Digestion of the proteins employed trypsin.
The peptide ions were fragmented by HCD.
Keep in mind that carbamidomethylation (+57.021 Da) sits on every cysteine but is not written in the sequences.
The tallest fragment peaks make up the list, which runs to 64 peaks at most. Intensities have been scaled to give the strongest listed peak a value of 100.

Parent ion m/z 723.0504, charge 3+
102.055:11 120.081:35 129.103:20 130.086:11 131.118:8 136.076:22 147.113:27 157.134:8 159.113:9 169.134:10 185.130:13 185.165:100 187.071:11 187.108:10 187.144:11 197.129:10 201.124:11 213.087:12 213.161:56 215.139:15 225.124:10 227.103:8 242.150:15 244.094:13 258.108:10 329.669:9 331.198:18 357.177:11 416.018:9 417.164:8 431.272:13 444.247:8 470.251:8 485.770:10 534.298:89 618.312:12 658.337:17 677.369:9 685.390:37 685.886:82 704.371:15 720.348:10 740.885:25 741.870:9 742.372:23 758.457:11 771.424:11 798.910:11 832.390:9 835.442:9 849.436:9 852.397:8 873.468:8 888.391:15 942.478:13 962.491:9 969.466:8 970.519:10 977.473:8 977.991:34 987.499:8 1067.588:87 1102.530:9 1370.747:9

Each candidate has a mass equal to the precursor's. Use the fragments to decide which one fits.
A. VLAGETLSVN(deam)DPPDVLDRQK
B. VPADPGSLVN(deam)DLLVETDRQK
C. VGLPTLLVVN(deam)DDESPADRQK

A
b and y ions with a match: 15 for A, 3 for B and 2 for C.

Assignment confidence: high, 99%
Peaks accounted for: 147.11 (y1), 431.27 (y3), 758.46 (y6), 873.47 (y7), 970.52 (y8), 485.77 (y8^2), 1067.59 (y9), 534.30 (y9^2), 742.37 (y13^2), 798.91 (y14^2), 849.44 (y15^2), 942.48 (y17^2), 977.99 (y18^2), 213.16 (b2), 771.42 (b8), 129.10 (y1-H2O), 130.09 (y1-NH3), 969.47 (y18-NH3^2), 185.17 (a2), 157.13 (internal LA-CO), 159.11 (internal SV-CO), 185.13 (internal LA), 187.07 (internal GE), 187.11 (internal SV), 187.14 (internal TL-CO), 197.13 (internal TL-H2O), 201.12 (internal LS), 213.09 (internal DP), 215.14 (internal TL), 242.15 (internal LAG), 258.11 (internal AGE), 417.16 (internal SVN(deam)D), 102.06 (imm(E))